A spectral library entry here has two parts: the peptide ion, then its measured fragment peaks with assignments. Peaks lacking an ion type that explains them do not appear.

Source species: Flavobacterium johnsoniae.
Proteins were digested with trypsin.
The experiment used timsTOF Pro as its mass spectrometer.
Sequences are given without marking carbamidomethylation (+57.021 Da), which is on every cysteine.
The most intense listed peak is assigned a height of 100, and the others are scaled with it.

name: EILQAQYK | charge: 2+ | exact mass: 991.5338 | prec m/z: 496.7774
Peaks
215.14/11[a2] 243.13/4[b2] 328.16/6[int QAQ]
420.22/5[y3-H2O] 438.23/5[y3] 509.27/76[y4]
620.30/49[y5-NH3] 637.33/73[y5] 733.40/10[y6-NH3]
750.41/100[y6] 829.40/4[b7-NH3] 992.54/10[parent]
END
P(correct): 0.99